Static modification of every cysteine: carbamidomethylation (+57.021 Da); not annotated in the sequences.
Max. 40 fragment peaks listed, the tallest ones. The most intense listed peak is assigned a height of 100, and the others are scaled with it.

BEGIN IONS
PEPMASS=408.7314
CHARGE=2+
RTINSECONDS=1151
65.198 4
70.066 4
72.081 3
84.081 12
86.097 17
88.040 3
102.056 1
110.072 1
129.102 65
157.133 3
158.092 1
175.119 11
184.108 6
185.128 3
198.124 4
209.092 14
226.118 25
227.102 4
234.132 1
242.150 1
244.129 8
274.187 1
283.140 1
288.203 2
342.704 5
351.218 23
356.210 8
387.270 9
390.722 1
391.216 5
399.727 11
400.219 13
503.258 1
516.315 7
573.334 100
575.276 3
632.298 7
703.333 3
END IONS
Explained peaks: y1 at 175.119, y2 at 288.203, y3 at 387.270, y4 at 516.315, y5 at 573.334, y6(2+) at 351.218, b2 at 244.129, y1-NH3 at 158.092, y6-NH3(2+) at 342.704, b2-H2O at 226.118, b2-NH3 at 227.102, b3-H2O at 283.140, a1 at 88.040, precursor-H2O(2+) at 399.727, precursor-NH3(2+) at 400.219, imm V at 72.081, imm K-NH3 at 84.081, imm L/I at 86.097, imm E at 102.056
Candidate: DKGEVIR
Reliability: 0.50
Also possible: DKGEIVR, probability 0.40
The fragments do not clearly separate these candidates.

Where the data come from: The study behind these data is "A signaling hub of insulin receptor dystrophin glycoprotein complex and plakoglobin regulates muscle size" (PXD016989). Sample organism: Mus musculus. Recorded for this sample: extract: anion exchange (Resource Q) protein complex fraction, SDS-PAGE lane in-gel digest. Protease for the digest: trypsin. Spectra were acquired by HCD fragmentation; the instrument was Q Exactive.